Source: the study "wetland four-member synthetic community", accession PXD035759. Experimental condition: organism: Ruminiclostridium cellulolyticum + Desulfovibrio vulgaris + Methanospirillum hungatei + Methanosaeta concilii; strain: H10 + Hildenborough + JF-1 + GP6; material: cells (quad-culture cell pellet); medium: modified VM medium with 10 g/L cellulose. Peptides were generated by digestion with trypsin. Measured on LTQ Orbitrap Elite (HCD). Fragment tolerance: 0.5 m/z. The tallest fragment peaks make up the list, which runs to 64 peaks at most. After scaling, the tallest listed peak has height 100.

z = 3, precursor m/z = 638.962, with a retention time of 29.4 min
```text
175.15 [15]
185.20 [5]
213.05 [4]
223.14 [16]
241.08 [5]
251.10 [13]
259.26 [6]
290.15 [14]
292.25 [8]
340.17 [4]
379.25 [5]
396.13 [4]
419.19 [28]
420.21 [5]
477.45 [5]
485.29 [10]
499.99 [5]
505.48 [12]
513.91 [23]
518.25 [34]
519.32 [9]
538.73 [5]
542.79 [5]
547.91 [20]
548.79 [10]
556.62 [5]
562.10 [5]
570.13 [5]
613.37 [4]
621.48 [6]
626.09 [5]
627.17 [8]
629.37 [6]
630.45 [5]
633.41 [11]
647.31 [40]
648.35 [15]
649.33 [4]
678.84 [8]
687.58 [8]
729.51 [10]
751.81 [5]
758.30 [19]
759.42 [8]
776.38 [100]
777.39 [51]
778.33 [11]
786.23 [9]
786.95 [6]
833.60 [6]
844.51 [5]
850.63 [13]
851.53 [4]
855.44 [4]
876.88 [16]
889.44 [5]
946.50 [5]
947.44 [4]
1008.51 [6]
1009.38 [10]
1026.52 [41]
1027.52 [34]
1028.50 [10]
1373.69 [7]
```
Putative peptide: YSYKPDTNGIEEVEDR
Est. probability: 99%
Modified residues: none
Formula: C82H123N21O32
Calculated mass: 1913.8643 Da
Matched intensity: 67%
Bond coverage: 12 of 15
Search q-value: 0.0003
Organism: Ruminiclostridium cellulolyticum
Residues the ladder does not order: Y3-K4, P5-T7
Annotation: y1 at 175.15; y2 at 290.15; y3 at 419.19; y4 at 518.25; y5 at 647.31; y6 at 776.38; y7 at 889.44; y8 at 946.50; y12 at 1373.69; y12^2+ at 687.58; y15^2+ at 876.88; b2 at 251.10; b7 at 855.44; b8^2+ at 485.29; b9 at 1026.52; b9^2+ at 513.91; y5-H2O at 629.37; y6-H2O at 758.30; b3-H2O at 396.13; b9-H2O at 1008.51; a2 at 223.14; y3 13C at 420.21; y4 13C at 519.32; y5 13C at 648.35; y6-H2O 13C at 759.42; y6 13C at 777.39; b9 13C at 1027.52